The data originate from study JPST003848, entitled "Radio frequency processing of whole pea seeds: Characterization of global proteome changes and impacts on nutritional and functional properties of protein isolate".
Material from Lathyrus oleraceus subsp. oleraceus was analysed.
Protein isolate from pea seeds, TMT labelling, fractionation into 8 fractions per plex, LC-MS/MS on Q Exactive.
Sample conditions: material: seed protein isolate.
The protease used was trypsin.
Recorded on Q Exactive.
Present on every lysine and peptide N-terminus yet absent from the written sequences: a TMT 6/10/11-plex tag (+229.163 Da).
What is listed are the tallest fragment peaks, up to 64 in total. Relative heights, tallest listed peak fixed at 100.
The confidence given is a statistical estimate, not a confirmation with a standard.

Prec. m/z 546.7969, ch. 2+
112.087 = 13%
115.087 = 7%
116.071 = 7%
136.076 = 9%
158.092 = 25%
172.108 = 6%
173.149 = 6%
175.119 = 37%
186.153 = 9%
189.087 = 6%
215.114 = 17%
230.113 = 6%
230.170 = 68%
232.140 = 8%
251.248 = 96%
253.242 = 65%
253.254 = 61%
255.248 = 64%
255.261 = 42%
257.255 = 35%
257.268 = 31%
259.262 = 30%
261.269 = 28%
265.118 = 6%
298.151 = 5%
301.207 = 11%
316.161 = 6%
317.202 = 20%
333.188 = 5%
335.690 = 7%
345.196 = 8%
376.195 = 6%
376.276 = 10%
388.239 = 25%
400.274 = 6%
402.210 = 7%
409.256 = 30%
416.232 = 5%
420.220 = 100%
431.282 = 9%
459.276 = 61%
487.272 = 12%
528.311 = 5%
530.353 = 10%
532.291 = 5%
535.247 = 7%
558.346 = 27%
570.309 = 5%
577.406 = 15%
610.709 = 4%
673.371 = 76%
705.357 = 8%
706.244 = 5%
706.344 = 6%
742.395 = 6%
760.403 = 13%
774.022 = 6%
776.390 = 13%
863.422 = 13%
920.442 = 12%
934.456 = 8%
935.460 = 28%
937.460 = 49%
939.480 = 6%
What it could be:
1) SAAVDSTGR - secure, 99%
Formula: C41[13C]4H78N13[15N]O17; Error: +1.7 ppm; Precursor neutral mass: 1091.579 Da
Ions assigned: {"112.087": "Imm-R-NH3", "158.092": "y(1)-NH3+", "175.119": "y(1)+", "215.114": "y(2)-NH3+", "230.170": "cleaved tag", "232.140": "y(2)+", "316.161": "y(3)-NH3+", "317.202": "b(1)+", "333.188": "y(3)+", "388.239": "b(2)+", "402.210": "y(4)-H2O+", "420.220": "y(4)+", "431.282": "a(3)+", "459.276": "b(3)+", "530.353": "a(4)+", "535.247": "y(5)+", "558.346": "b(4)+", "673.371": "b(5)+", "705.357": "y(7)+", "742.395": "b(6)-H2O+", "760.403": "b(6)+", "776.390": "y(8)+"}